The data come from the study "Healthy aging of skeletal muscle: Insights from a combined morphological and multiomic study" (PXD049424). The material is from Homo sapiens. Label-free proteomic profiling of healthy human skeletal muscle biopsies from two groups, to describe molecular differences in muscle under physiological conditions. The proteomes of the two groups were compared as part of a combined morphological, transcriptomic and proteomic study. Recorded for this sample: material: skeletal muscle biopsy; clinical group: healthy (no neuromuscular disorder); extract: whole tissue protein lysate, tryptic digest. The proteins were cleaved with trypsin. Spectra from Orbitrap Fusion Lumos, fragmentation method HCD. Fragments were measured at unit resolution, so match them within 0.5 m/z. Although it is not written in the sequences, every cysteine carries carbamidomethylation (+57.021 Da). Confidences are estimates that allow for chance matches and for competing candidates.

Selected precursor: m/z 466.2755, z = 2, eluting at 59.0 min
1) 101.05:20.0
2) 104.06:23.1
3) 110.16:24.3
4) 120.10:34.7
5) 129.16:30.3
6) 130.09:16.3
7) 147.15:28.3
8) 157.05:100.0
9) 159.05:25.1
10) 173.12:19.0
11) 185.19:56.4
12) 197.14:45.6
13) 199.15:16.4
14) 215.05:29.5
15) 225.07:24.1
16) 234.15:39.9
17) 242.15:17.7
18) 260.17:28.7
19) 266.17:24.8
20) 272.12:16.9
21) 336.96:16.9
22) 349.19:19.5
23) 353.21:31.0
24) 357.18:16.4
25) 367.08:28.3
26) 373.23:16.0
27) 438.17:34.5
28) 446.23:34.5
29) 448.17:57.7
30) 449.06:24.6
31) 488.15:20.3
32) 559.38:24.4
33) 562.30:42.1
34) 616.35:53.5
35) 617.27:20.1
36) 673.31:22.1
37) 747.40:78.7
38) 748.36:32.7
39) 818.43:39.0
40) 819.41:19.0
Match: LAMGIWIK
Confidence: almost certain, 99%
Modifications: none; Molecular formula: C45H74N10O9S; Precursor error: +0.4 ppm; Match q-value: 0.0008; Protein: ATP-binding cassette sub-family B member 6 (ABCB6, Q9NP58); Taxon: Homo sapiens; Observed mass: 930.536 Da
Marked peaks:
| m/z | ion |
|---|---|
| 147.15 | y1 |
| 260.17 | y2 |
| 446.23 | y3 |
| 559.38 | y4 |
| 616.35 | y5 |
| 747.40 | y6 |
| 818.43 | y7 |
| 185.19 | b2 |
| 373.23 | b4 |
| 129.16 | y1-H2O |
| 242.15 | y2-H2O |
| 157.05 | a2 |
| 104.06 | M immonium |
| 159.05 | W immonium |
| 617.27 | y5 iso1 |
| 748.36 | y6 iso1 |
| 819.41 | y7 iso1 |